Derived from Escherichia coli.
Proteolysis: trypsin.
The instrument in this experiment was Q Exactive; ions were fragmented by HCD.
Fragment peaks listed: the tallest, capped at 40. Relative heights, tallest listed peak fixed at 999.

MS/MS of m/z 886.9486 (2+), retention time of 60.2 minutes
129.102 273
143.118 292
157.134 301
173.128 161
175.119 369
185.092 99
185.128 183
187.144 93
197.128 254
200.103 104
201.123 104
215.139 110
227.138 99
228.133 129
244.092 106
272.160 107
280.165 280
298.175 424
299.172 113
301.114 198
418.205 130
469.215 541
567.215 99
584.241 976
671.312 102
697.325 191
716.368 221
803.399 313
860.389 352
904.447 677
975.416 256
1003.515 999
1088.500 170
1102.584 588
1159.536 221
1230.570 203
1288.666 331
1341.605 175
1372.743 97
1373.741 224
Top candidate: AIGDQWVVTSGLQAGDR - almost certain, 99%
Modifications: none
Molecular formula: C76H121N23O26
Calculated mass: 1771.8853 Da
Precursor mass error: -1.5 ppm
Share of listed intensity explained: 43%
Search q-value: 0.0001
Order not fixed by the main ion series: A1-I2, G3-Q5, G11-Q13, A14-D16
Peak identities:
129.102 273 unknown
143.118 292 unknown
157.134 301 a2
173.128 161 unknown
175.119 369 y1
185.092 99 unknown
185.128 183 b2
187.144 93 unknown
197.128 254 unknown
200.103 104 unknown
201.123 104 unknown
215.139 110 unknown
227.138 99 unknown
228.133 129 unknown
244.092 106 internal-AGD
272.160 107 unknown
280.165 280 unknown
298.175 424 unknown
299.172 113 internal-GLQ
301.114 198 internal-GDQ
418.205 130 y4
469.215 541 unknown
567.215 99 unknown
584.241 976 unknown
671.312 102 b6
697.325 191 unknown
716.368 221 y7
803.399 313 y8
860.389 352 unknown
904.447 677 y9
975.416 256 unknown
1003.515 999 y10
1088.500 170 unknown
1102.584 588 y11
1159.536 221 unknown
1230.570 203 unknown
1288.666 331 y12
1341.605 175 unknown
1372.743 97 unknown
1373.741 224 unknown